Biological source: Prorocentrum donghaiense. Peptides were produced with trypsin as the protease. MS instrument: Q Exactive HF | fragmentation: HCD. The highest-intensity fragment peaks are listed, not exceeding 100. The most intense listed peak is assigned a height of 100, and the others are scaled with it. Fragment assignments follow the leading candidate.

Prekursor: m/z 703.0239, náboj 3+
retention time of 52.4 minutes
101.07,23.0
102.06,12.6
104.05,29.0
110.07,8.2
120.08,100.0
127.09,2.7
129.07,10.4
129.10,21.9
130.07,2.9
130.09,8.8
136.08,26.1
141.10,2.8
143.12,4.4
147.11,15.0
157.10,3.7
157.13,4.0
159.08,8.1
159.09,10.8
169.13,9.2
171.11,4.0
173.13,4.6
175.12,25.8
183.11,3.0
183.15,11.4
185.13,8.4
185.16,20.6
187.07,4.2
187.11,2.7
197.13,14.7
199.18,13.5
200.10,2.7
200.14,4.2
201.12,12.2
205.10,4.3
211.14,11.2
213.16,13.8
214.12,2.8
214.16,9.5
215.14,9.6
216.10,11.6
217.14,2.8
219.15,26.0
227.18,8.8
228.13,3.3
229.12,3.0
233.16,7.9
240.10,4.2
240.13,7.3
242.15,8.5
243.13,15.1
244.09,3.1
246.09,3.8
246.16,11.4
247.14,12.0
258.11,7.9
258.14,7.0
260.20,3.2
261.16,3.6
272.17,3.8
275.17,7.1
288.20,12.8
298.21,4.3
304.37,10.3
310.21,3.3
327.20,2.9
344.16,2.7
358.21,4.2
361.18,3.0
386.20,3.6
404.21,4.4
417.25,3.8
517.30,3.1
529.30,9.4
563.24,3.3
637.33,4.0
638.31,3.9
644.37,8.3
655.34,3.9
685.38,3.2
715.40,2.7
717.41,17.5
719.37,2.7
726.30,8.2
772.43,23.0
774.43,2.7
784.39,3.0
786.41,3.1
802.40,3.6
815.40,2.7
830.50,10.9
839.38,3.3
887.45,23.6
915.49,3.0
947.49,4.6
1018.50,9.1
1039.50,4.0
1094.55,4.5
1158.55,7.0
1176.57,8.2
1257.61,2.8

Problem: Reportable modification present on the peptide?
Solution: No modification to report.

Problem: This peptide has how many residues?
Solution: 20 residues in total.

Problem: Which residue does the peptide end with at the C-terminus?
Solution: Residue: arginine (R).

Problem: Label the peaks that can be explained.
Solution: y1 at 175.12 | y2 at 288.20 | y3 at 417.25 | y5 at 644.37 | y6 at 715.40 | y6++ at 358.21 | y7 at 772.43 | y8 at 887.45 | y9 at 1018.50 | y11 at 1176.57 | y12++ at 638.31 | b2 at 247.14 | b7 at 719.37 | y11-H2O at 1158.55 | y12-H2O at 1257.61 | b8-NH3 at 815.40 | a2 at 219.15 | int. GGL at 228.13 | int. VGT-H2O at 240.13 | int. DGA at 244.09 | int. VGT at 258.14 | imm E at 102.06 | imm M at 104.05 | imm F at 120.08

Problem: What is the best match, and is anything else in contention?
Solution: FVMNGGLIVGTMDGANIEIR
Estimated confidence: 99%
Could also be: none close

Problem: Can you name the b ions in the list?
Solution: b2 and b7.

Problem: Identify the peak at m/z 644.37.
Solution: The m/z 644.37 peak is y5, meaning the last 5 residues (NIEIR), charge 1+.